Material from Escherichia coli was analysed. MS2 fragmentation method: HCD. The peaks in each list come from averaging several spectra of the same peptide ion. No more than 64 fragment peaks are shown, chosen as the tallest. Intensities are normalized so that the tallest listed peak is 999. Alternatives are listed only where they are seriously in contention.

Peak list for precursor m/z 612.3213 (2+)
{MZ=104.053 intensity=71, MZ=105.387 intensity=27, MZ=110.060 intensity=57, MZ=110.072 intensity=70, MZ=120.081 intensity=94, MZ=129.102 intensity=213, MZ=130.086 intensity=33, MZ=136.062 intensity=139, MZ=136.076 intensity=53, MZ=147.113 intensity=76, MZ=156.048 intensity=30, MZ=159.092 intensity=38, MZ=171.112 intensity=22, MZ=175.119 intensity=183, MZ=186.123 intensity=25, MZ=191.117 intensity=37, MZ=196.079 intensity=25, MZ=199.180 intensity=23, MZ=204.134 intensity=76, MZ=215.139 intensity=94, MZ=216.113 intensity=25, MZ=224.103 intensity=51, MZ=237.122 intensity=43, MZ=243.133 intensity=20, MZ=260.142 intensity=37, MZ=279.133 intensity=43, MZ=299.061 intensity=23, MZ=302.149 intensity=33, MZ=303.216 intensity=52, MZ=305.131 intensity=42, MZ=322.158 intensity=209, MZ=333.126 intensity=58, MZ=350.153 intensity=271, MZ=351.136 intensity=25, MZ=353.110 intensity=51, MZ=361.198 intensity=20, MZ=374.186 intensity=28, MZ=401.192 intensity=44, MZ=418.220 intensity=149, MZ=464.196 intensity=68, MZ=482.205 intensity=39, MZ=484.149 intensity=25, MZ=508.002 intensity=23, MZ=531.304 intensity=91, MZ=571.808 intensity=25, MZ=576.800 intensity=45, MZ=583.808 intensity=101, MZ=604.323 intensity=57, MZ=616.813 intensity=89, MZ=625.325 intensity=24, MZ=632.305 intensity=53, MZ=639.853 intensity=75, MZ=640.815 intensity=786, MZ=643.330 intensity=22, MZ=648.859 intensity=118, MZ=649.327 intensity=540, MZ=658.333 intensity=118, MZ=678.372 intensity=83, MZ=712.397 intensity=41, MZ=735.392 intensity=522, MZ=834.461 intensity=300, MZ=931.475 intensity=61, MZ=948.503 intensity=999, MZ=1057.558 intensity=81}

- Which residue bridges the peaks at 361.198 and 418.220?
  Between the peaks lies a gap of 57.022, matching glycine (G), for which the residue mass is 57.021.

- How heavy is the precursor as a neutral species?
  Take the m/z, subtract 1.00728, multiply what remains by 2, and you get 1222.628 Da.

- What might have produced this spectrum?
  #1 M[Oxidation]KNVGFIGWR | 99%

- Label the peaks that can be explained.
  y1 175.119
y2 361.198
y3 418.220
y4 531.304
y5 678.372
y6 735.392
y7 834.461
y8 948.503
y3-NH3 401.192
y8-NH3 931.475
M immonium 104.053
F immonium 120.081
W immonium 159.092

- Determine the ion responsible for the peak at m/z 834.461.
  m/z 834.461, ion y7, the last 7 residues (VGFIGWR), charge 1+.

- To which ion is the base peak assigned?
  The peak at m/z 948.503 comes from y8, that is, the last 8 residues (NVGFIGWR), charge 1+.

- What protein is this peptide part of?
  Aspartate-semialdehyde dehydrogenase (asd, P0A9Q9), residues 1 to 10.